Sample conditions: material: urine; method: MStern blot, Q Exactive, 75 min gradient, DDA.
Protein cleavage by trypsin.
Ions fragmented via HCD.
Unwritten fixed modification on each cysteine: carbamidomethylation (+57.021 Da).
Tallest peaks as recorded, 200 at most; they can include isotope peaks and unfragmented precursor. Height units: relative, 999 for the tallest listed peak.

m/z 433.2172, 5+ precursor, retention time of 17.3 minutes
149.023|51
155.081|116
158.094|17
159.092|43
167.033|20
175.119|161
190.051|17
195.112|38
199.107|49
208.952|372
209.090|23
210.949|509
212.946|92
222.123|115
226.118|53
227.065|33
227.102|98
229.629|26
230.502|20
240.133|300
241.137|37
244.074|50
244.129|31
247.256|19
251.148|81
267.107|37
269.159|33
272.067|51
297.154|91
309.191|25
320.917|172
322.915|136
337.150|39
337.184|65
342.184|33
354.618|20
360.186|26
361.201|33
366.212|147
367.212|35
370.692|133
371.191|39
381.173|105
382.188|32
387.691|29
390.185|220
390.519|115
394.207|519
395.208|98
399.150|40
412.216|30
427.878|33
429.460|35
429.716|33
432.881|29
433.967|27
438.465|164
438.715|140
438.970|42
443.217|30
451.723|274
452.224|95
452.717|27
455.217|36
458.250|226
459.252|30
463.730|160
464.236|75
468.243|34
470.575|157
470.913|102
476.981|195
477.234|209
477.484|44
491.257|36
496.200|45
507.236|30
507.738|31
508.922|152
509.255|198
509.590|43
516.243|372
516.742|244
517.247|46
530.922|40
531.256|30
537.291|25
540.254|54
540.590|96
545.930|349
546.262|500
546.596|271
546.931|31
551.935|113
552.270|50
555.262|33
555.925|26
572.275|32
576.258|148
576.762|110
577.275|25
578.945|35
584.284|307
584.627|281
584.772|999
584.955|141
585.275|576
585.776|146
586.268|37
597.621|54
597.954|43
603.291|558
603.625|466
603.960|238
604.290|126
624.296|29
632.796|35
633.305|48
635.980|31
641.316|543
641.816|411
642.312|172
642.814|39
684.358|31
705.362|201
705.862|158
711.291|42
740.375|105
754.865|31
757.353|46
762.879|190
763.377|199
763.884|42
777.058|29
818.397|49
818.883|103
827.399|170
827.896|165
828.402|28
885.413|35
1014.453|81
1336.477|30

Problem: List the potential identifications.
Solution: EKPGPEDKLHEQCRPWR, probability 99%

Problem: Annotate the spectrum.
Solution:
y8^2 584.772
y8^2 isotope 585.275
y14^3 603.291
y9^2 641.316
b4-18 394.207
y14^3 isotope 603.625
y9^2 isotope 641.816
y7^2 516.243
y13^3 584.284
b2-18 240.133
y6^2 451.723
y7^2 isotope 516.742
y14^3 2nd isotope 603.960
y3 458.250
y8^3 390.185
y10^2 705.362
y11^2 isotope 763.377
y11^3 isotope 509.255
y11^2 762.879
y9^2 2nd isotope 642.312
y12^2 827.399
y12^2 isotope 827.896
y1 175.119
y10^2 isotope 705.862
y10^3 470.575
y11^3 508.922
y8-17^2 576.258
y8^2 2nd isotope 585.776
y14^3 3rd isotope 604.290
internal-PG 155.081
y8^3 isotope 390.519
y12^3 551.935
y8-17^2 isotope 576.762
internal-PGPE 381.173
y12-17^2 818.883
y10^3 isotope 470.913
b4-18 isotope 395.208
internal-PE 227.102
y6^2 isotope 452.224
y7-17 1014.453
internal-LH 251.148
b3-18 337.184
y12^3 isotope 552.270
internal-PE-28 199.107
y12-18^2 818.397
y5-17 757.353
y7^2 2nd isotope 517.247
internal-PGPED 496.200
immonium W 159.092
y11^3 2nd isotope 509.590
y11^2 2nd isotope 763.884
internal-GPED 399.150
y9^2 3rd isotope 642.814
b2-18 isotope 241.137
internal-HE 267.107
b5-18 491.257
y9-17^2 632.796
y6-17 885.413
y2 361.201
y9^3 427.878
internal-DK 244.129
y7-17^2 507.738
b4 412.216
y6-17^2 443.217
y3 isotope 459.252
y7-18^2 507.236
y5^2 387.691
internal-PGPEDK 624.296
y12^2 2nd isotope 828.402
y3^2 229.629
internal-PE-18 209.090
y1-17 158.094